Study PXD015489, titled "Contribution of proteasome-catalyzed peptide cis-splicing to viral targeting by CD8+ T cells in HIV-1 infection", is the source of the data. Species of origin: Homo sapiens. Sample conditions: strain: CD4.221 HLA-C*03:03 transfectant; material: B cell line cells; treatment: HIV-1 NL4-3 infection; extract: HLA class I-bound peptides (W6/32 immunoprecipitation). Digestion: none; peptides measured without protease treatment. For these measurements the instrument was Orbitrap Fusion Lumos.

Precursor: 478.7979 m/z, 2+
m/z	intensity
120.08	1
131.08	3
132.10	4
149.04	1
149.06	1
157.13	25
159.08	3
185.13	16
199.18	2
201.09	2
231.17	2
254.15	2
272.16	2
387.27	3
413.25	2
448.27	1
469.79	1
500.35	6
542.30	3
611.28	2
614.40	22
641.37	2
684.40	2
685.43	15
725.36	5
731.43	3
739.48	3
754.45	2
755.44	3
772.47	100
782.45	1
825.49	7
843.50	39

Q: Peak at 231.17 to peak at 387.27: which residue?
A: The observed gap, 156.10, agrees with the residue mass of arginine (R), 156.10.

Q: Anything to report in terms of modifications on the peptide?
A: None.

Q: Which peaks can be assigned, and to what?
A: y1 at 132.10, y2 at 231.17, y3 at 387.27, y4 at 500.35, y5 at 614.40, y6 at 685.43, y7 at 772.47, y8 at 843.50, b2 at 185.13, b3 at 272.16, b8 at 825.49, b8^2+ at 413.25, y7-H2O at 754.45, y7-NH3 at 755.44, b3-H2O at 254.15, a2 at 157.13, prec-H2O^2+ at 469.79, internal-AS-CO at 131.08, internal-AS at 159.08

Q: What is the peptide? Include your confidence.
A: LASANLRVL (confidence 99%)

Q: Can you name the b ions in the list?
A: b2, b3 and b8.

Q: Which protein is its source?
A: Tektin-4 (TEKT4, Q8WW24), residues 261 to 269.

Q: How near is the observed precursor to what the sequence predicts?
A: Taking 478.7980 as the calculated m/z, the error equals -0.2 ppm.

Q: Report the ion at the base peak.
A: For m/z 772.47, the assignment is y7: the last 7 residues (SANLRVL), charge 1+.